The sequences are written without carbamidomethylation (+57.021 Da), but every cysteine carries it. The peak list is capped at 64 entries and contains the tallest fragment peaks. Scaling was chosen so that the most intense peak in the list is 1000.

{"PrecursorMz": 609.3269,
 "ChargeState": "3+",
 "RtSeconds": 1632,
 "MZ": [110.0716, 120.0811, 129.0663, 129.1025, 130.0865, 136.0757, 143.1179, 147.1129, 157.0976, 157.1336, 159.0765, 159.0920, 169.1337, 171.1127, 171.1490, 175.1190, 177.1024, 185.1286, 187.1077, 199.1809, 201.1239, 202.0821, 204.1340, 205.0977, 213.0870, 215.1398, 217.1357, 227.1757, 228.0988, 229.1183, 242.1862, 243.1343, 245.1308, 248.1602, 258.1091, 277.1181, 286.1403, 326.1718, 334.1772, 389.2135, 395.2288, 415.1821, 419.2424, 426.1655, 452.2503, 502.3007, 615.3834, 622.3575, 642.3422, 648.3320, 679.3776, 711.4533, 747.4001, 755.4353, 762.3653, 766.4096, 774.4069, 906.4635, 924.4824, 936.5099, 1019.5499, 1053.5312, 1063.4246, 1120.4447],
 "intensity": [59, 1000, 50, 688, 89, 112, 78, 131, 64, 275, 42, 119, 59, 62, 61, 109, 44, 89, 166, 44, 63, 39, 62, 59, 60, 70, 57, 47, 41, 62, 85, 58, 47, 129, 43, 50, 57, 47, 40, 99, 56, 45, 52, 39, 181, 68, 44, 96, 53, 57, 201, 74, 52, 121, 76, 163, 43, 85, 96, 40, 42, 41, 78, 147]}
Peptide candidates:
1. LKVEDGLFGTSGGIGFTK (confidence 99%)
Modifications: none
Molecular formula: C83H132N20O26
Precursor mass error: -1.8 ppm
Explained intensity: 52%
Bonds covered: 11 of 17
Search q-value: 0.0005
Neutral mass: 1824.959 Da
Order not shown by the fragments: L1-K2, V3-G6, G9-T10, G13-I14
Assigned peaks: 120.0811: immonium F | 129.1025: y1-H2O | 679.3776: y7 | 452.2503: y4 | 766.4096: y8 | 147.1129: y1 | 248.1602: y2 | 755.4353: b7 | 924.4824: y10 | 622.3575: y6 | 130.0865: y1-NH3 | 242.1862: b2 | 906.4635: y10-H2O | 286.1403: internal DGL | 395.2288: y3 | 642.3422: b6 | 415.1821: internal EDGL | 1053.5312: y11-H2O | 202.0821: internal SGG

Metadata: The protease here was trypsin. Mass spectrometer: Q Exactive.